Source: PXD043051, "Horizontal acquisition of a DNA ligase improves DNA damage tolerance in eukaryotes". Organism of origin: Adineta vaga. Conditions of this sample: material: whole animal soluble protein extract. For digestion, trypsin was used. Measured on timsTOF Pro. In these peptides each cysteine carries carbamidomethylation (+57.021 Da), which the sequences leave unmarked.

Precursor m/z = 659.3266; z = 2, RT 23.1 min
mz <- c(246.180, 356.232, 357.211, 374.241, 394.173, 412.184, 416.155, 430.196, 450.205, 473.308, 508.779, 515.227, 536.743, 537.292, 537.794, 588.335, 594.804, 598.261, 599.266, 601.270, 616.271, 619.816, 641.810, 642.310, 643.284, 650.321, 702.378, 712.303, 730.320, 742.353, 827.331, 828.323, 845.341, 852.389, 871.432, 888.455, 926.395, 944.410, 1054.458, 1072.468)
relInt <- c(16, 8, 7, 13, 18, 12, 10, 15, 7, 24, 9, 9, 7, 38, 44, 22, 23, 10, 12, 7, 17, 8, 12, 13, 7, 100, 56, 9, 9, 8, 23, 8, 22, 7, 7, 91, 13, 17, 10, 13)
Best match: EDGKWNN(+0.98)VQVK [near certain]
PTMs: deamidation on N7 | Precursor mass error: +1.9 ppm | Share of listed intensity explained: 87% | Neutral mass: 1316.639 Da
Matched peaks:
246.180	y2
356.232	y3-H2O
357.211	y3-NH3
374.241	y3
412.184	b4-H2O
416.155	int WNN(+0.98)
430.196	b4
473.308	y4
508.779	y8++
515.227	int WNN(+0.98)V
536.743	b9++
537.292	y9++
537.794	y9++ isotope
588.335	y5
594.804	y10++
598.261	b5-H2O
616.271	b5
650.321	p-H2O++
702.378	y6
712.303	b6-H2O
730.320	b6
827.331	b7-H2O
828.323	b7-NH3
845.341	b7
871.432	y7-NH3
888.455	y7
926.395	b8-H2O
944.410	b8
1054.458	b9-H2O
1072.468	b9